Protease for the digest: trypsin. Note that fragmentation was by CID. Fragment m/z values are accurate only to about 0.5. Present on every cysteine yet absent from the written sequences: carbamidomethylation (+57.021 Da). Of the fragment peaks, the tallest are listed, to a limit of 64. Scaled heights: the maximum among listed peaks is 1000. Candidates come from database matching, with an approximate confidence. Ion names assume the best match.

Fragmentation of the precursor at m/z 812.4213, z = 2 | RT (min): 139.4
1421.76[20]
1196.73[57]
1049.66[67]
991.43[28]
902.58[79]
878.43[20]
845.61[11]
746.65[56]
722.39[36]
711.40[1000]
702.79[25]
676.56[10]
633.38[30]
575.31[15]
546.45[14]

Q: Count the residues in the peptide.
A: 14 residues.

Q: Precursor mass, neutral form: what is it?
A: 1622.828 Da, obtained as 2 × (m/z − 1.00728).

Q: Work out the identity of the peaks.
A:
- y4, 546.45
- b5, 575.31
- y5, 633.38
- y12^2, 711.40
- b6, 722.39
- y6, 746.65
- b8, 878.43
- y8, 902.58
- b9, 991.43
- y9, 1049.66
- y10, 1196.73

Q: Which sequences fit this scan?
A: MAPQFFGVISDYLK[Label:13C(6)15N(2)], 0.99

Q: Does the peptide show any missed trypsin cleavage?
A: No, none.

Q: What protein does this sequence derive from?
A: Glucose-6-phosphate 1-dehydrogenase (zwf, A0A0H3KGM7), residues 122 to 135.

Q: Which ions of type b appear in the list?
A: b5, b6, b8 and b9.